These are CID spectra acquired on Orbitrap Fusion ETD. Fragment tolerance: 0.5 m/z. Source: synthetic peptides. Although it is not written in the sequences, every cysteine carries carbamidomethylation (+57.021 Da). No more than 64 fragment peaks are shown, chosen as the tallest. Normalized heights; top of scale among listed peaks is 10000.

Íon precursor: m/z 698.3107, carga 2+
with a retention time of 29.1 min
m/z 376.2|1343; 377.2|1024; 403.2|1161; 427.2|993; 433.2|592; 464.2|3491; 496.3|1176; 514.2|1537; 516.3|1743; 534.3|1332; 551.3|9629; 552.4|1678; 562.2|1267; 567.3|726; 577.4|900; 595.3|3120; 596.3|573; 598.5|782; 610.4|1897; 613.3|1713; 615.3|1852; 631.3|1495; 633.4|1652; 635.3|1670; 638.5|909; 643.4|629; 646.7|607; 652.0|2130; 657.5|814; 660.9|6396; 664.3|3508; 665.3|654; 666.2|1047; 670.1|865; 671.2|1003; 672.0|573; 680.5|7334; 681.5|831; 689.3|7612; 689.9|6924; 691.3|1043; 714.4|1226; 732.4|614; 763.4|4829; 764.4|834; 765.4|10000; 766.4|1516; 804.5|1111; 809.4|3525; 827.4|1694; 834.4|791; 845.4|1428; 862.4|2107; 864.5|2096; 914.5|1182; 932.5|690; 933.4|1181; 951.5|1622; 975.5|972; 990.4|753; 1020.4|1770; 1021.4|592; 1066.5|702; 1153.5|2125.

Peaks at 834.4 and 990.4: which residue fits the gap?
Gap of 156.0 observed, consistent with residue mass 156.1 for arginine (R).

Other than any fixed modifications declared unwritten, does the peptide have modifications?
Yes, namely oxidation on M1.

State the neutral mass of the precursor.
A neutral mass of 1394.607 Da follows from (m/z − 1.00728) × 2.

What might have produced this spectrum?
1. M[+15.9949]DLSELERDNTG (99%)

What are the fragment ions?
b3 = 376.2, y5 = 562.2, y10(2+) = 567.3, b11(2+) = 660.9, precursor-H2O(2+) = 689.3, y6 = 691.3, y7 = 804.5, b7 = 834.4, y8 = 933.4, b8 = 990.4, y9 = 1020.4, y9 M+1 = 1021.4